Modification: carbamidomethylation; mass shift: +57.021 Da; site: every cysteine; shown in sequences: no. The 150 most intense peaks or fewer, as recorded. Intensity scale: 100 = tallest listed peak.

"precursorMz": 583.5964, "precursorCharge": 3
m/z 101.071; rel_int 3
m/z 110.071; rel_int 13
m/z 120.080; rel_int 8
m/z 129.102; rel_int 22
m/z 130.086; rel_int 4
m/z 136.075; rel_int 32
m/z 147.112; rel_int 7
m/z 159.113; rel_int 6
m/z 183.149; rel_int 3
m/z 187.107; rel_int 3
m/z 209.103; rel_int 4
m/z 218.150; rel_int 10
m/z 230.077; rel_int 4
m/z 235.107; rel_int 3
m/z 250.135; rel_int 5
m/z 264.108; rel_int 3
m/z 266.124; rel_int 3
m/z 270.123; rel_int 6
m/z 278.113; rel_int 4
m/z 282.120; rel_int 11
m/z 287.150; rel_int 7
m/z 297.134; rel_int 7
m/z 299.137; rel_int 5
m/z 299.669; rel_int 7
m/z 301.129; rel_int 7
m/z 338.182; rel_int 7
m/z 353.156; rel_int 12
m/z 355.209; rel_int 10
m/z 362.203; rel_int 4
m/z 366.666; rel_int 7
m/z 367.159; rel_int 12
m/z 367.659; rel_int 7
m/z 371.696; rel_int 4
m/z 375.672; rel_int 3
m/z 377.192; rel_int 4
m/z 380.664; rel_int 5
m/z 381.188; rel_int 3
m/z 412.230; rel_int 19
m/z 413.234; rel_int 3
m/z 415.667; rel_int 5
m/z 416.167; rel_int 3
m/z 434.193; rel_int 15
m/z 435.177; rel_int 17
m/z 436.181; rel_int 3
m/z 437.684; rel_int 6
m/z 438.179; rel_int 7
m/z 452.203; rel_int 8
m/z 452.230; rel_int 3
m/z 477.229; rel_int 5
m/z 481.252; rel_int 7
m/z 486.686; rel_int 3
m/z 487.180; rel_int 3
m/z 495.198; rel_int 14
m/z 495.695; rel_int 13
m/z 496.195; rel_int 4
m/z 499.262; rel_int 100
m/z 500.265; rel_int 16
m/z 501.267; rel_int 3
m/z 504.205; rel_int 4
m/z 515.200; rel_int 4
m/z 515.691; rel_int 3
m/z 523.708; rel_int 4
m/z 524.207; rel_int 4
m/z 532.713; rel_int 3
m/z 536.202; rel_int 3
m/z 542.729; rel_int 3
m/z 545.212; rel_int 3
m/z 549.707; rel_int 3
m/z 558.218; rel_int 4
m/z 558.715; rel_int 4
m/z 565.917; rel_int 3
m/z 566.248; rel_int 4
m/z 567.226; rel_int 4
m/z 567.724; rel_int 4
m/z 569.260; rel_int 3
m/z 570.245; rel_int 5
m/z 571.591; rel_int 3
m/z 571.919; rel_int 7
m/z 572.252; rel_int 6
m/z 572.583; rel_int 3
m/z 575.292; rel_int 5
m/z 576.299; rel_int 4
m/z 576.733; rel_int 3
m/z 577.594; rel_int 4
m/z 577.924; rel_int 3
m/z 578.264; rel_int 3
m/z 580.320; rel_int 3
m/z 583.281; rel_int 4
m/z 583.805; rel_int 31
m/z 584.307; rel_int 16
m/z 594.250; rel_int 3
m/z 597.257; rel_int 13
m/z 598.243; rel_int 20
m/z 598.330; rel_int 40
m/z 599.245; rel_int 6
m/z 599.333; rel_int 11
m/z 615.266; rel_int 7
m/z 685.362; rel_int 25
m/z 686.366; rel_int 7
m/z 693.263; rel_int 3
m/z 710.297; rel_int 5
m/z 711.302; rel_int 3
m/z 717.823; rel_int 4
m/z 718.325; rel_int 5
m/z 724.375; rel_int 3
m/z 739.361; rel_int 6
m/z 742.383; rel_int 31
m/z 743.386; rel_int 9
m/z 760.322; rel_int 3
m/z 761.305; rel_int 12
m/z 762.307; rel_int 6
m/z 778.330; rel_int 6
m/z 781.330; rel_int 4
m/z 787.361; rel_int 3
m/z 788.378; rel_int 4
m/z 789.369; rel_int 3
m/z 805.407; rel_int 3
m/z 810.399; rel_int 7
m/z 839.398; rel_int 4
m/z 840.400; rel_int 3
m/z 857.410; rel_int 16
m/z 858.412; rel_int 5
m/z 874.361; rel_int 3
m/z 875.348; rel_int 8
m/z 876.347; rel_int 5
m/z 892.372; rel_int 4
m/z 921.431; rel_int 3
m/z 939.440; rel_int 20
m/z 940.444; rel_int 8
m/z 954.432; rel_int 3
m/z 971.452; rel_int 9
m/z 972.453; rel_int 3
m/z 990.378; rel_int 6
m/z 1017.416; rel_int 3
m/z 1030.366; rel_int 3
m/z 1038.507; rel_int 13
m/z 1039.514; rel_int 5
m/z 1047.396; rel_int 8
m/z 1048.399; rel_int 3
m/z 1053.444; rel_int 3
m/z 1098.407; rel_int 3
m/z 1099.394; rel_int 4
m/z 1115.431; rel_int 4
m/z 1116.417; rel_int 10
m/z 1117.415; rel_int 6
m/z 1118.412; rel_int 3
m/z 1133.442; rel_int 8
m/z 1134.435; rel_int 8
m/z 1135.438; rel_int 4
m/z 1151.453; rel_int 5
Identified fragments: a1 = 101.071, imm. H = 110.071, y1-H2O = 129.102, y1-NH3 = 130.086, imm. Y = 136.075, y1 = 147.112, int SV-CO = 159.113, int SV = 187.107, int HA = 209.103, y2 = 218.150, int ND = 230.077, y5^2 = 250.135, int SGH-H2O = 264.108, int GHA = 266.124, int YN = 278.113, int SGH = 282.120, a2 = 287.150, b2-H2O = 297.134, y6^2 = 299.669, int HY = 301.129, y3-NH3 = 338.182, int SGHA = 353.156, y3 = 355.209, y8^2 = 371.696, b5-H2O^2 = 380.664, int VSGH = 381.188, y4 = 412.230, y4 iso1 = 413.234, b3-H2O = 434.193, b3-NH3 = 435.177, b3-NH3 iso1 = 436.181, b6-H2O^2 = 437.684, b6-NH3^2 = 438.179, b3 = 452.203, y10-H2O^2 = 477.229, y5-H2O = 481.252, b7-H2O^2 = 495.198, y5 = 499.262, y5 iso1 = 500.265, y5 iso2 = 501.267, b7^2 = 504.205, b8-H2O^2 = 523.708, b8-H2O^2 iso1 = 524.207, b8^2 = 532.713, b9-H2O^2 = 567.226, b9-H2O^2 iso1 = 567.724, parent-H2O^3 = 577.594, parent-H2O^3 iso1 = 577.924, parent-H2O^3 iso2 = 578.264, y6-H2O = 580.320, b4-H2O = 597.257, b4-NH3 = 598.243, y6 = 598.330, b4-NH3 iso1 = 599.245, y6 iso1 = 599.333, b4 = 615.266, y7 = 685.362, y7 iso1 = 686.366, y13^2 = 717.823, y13^2 iso1 = 718.325, y8-H2O = 724.375, y8 = 742.383, y8 iso1 = 743.386, b5-H2O = 760.322, b5-NH3 = 761.305, b5-NH3 iso1 = 762.307, b5 = 778.330, y9-H2O = 839.398, y9-H2O iso1 = 840.400, y9 = 857.410, y9 iso1 = 858.412, b6-H2O = 874.361, b6-NH3 = 875.348, b6-NH3 iso1 = 876.347, b6 = 892.372, y10-NH3 = 954.432, y10 = 971.452, y10 iso1 = 972.453, b7-NH3 = 990.378, b8-NH3 = 1047.396, b8-NH3 iso1 = 1048.399, b9-H2O = 1133.442, b9 = 1151.453
Leading candidate: QWHYYNDGSVSGHAK
Confidence: almost certain, 99%
Other candidates: n/a
Calculated monoisotopic mass: 1747.7703 Da
Error: -1.7 ppm
Cleavages seen: 13 of 14
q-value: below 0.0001
Observed mass: 1747.767 Da

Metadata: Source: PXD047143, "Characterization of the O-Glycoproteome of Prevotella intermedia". The specimen is from Prevotella intermedia ATCC 25611 = DSM 20706. Digestion of the proteins employed trypsin. For these measurements the instrument was Orbitrap Fusion Lumos.